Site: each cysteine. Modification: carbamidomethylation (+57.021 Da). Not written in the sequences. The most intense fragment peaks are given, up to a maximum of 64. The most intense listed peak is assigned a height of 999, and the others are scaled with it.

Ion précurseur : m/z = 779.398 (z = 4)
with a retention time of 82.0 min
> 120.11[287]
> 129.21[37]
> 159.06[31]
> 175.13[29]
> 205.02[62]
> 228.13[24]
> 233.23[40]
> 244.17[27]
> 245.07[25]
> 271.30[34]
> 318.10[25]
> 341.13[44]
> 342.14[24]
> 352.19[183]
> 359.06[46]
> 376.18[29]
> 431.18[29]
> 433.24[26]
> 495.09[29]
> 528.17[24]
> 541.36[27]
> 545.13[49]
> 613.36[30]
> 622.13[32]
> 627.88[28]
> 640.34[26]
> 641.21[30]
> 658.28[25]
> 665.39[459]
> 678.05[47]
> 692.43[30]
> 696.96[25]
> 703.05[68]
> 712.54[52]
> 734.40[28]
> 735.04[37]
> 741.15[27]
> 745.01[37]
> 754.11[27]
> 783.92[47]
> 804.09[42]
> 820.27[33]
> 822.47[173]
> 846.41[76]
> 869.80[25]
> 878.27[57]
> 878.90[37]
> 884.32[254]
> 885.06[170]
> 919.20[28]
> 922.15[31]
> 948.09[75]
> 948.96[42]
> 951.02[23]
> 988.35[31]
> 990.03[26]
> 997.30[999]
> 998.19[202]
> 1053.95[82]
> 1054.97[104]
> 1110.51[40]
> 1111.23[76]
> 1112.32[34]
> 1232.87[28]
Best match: FGFLDADENLPQYHIEAQASLVDRPLR
Reliability: 99%
Molecular formula: C140H212N38O43 | Monoisotopic mass: 3113.5570 Da | Share of listed intensity explained: 54% | Cleavages seen: 8 of 26 | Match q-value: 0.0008 | Neutral mass: 3113.563 Da | Order not shown by the fragments: F1-G2, L4-A6, D7-N9, P11-H14, I15-D23, R24-L26
Peak labels: 120.11 is F immonium | 175.13 is y1 | 205.02 is b2 | 352.19 is b3 | 541.36 is y4 | 665.39 is y17+++ | 734.40 is y13++ | 822.47 is y21+++ | 884.32 is y23+++ or y15++ | 997.30 is y17++ | 1053.95 is y18++ | 1232.87 is y21++

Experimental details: Organism: Methylorubrum extorquens PA1. Recorded for this sample: strain: PA1; material: bacterial cells. The protease here was trypsin. Fragment spectra were generated by HCD and measured on Orbitrap Fusion. MS2 resolution: low (0.5 m/z tolerance).